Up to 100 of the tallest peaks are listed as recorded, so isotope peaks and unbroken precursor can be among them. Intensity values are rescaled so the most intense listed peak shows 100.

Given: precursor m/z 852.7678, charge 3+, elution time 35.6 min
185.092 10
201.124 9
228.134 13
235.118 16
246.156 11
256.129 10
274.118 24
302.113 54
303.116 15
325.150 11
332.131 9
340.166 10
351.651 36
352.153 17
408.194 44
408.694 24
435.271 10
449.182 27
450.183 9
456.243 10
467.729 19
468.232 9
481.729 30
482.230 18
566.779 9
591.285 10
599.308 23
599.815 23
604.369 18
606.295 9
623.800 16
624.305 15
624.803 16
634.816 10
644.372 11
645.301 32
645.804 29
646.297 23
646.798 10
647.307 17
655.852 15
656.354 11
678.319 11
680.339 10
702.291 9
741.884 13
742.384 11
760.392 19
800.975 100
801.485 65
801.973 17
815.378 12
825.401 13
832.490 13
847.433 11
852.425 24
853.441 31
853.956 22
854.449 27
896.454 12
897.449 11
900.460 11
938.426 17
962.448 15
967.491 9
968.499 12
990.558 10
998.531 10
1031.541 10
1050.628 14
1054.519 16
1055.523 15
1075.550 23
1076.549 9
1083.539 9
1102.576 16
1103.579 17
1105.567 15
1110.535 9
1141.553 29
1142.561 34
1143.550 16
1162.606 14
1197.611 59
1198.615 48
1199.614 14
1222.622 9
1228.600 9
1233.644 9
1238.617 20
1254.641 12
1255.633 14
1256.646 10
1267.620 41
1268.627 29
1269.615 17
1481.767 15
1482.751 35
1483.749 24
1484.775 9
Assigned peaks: {"235.118": "b2", "332.131": "b3-18", "351.651": "b6(2+)", "352.153": "b6(2+) M+1", "408.194": "b7(2+)", "408.694": "b7(2+) M+1", "481.729": "b8(2+)", "482.230": "b8(2+) M+1", "566.779": "b10(2+)", "599.308": "y10(2+)", "599.815": "y10(2+) M+1", "604.369": "y5", "623.800": "b11(2+)", "624.305": "b11(2+) M+1", "624.803": "b11(2+) M+2", "655.852": "y11(2+)", "656.354": "y11(2+) M+1", "678.319": "internal PDSHQL", "680.339": "b12(2+)", "702.291": "b6", "815.378": "b7", "962.448": "b8", "1083.539": "y9-17", "1197.611": "y10", "1198.615": "y10 M+1", "1199.614": "y10 M+2", "1228.600": "b11-18", "1481.767": "y13"}
Match: HPDSHQLFIGNLPH[Oxidation]EVDKSELK
Estimated probability: 70%
Runners-up: something else (confidence 30%)
Measured neutral mass: 2555.282 Da

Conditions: The sample material stems from Homo sapiens. Conditions of this sample: strain: HEK293T; material: cells; treatment: paclitaxel (mitotic arrest); time: mitosis; medium: DMEM with 10% fetal bovine serum; extract: anti-FLAG immunoprecipitation, in-gel digest. Protease used: trypsin. Mass spectrometer: Q Exactive HF. Fragmentation method: HCD.